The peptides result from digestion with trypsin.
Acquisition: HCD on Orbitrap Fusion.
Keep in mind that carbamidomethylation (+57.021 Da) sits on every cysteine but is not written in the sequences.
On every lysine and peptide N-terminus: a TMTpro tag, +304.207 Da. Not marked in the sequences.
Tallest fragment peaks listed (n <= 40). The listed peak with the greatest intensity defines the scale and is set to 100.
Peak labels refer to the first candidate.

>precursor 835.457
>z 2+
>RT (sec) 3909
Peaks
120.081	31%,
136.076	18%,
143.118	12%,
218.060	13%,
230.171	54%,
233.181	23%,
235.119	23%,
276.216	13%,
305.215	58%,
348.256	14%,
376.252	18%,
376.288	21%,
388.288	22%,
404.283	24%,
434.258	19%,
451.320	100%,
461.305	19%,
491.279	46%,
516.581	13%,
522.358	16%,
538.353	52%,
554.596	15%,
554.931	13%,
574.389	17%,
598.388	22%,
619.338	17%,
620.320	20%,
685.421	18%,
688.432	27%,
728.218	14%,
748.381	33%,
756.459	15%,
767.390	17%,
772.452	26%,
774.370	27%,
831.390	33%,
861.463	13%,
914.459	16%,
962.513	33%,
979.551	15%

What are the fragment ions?
| m/z | ion |
|---|---|
| 451.320 | y1 |
| 305.215 | tag ion |
| 491.279 | b2 |
| 120.081 | imm(F) |
| 598.388 | y2 |
| 620.320 | b3 |
| 434.258 | b1 |
| 767.390 | b4 |
| 914.459 | b5 |
| 756.459 | y4 |

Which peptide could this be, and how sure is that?
EGEFFSAFK - confident, 98%

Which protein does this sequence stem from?
Xanthine dehydrogenase/oxidase (Xdh, P22985), residues 413 to 421.

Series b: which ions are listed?
b1, b2, b3, b4 and b5.

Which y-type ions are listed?
y1, y2 and y4.

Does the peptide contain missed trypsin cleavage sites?
Zero.